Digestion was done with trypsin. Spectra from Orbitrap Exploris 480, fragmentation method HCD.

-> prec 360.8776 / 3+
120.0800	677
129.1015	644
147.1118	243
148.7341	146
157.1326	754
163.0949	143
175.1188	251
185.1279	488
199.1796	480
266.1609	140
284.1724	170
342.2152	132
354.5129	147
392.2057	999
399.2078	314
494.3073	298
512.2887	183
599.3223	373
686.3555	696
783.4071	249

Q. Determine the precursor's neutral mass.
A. 1079.611 Da, obtained as 3 × (m/z − 1.00728).

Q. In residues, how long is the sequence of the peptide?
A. The peptide has 10 residues.

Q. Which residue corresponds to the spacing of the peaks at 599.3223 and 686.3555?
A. For a gap of 87.0332, the match is serine (S), with residue mass 87.0320.

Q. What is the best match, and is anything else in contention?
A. LALPSSISHR 99%

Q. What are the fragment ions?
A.
m/z 175.1188: y1
m/z 399.2078: y3
m/z 512.2887: y4
m/z 599.3223: y5
m/z 686.3555: y6
m/z 783.4071: y7
m/z 392.2057: y7²⁺
m/z 185.1279: b2
m/z 157.1326: a2

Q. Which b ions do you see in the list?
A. b2.

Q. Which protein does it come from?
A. Putative ATP-dependent RNA helicase ZK686.2 (ZK686.2, P34668), residues 365 to 374.

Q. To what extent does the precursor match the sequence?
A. The theoretical value, m/z 360.8769, yields a relative error of +2.1 ppm.

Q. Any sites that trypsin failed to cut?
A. None were missed.